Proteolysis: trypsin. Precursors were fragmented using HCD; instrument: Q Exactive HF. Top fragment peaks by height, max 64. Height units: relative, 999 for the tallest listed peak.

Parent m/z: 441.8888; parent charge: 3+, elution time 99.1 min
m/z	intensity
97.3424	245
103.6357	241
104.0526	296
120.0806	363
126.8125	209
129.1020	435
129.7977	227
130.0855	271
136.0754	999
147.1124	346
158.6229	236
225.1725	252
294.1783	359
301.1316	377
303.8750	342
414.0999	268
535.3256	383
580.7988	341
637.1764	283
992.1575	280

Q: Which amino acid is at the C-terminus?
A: K, that is, lysine.

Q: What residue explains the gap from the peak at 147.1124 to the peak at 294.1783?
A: It works out to 147.0659, which fits phenylalanine (F) (residue mass 147.0684).

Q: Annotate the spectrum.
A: {"147.11": "y1", "294.18": "y2", "535.33": "y4", "580.80": "y9^2", "301.13": "b2", "129.10": "y1-H2O", "130.09": "y1-NH3", "104.05": "imm. M", "120.08": "imm. F", "136.08": "imm. Y"}

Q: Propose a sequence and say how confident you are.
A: YHKNDMLQFK
Reliability: 0.85
Next best: none of these, probability 0.15

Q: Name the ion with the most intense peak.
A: You are looking at imm. Y at m/z 136.0754, which corresponds to the immonium ion of tyrosine.

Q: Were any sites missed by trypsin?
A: The count is 1, after K3.

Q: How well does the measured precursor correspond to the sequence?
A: theoretical_mz=441.8887; error=+0.3 ppm.